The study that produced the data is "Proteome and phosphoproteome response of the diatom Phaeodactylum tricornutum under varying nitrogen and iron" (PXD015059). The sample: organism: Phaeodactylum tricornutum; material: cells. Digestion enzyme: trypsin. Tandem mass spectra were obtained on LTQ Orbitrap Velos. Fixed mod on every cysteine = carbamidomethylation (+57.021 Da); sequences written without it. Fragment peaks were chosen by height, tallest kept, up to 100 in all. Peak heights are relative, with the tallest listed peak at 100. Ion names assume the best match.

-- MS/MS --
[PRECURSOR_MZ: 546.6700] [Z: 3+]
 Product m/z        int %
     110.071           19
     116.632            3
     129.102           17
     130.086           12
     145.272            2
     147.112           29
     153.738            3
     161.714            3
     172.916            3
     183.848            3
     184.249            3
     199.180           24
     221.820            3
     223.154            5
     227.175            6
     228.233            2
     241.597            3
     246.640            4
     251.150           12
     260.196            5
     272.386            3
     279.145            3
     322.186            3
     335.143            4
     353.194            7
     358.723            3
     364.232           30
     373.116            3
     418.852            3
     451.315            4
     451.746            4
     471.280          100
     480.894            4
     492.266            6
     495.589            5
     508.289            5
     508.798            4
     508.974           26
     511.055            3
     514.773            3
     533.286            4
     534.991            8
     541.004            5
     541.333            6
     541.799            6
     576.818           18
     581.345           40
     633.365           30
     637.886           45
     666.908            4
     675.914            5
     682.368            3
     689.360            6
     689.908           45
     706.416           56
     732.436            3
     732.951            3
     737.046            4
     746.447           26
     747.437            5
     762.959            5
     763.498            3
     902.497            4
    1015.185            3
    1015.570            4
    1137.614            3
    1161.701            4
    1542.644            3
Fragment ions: imm. H at 110.071 | y1-H2O at 129.102 | y1-NH3 at 130.086 | y1 at 147.112 | a2 at 199.180 | int. LH-CO at 223.154 | b2 at 227.175 | int. LH at 251.150 | y2 at 260.196 | b3 at 364.232 | y12+++ at 471.280 | y13+++ at 508.974 | y10++ at 581.345 | b11++ at 633.365 | y11++ at 637.886 | b12++ at 689.908 | y12++ at 706.416 | b13++ at 746.447 | y13++ at 762.959
Possible identities:
1. LLHIHQNRPGVLIK (confidence 99%)
Modifications: none
Chemical formula: C75H128N24O17
Mass error: -0.5 ppm
Cleavages seen: 7 of 13
Order not shown by the fragments: H5-V11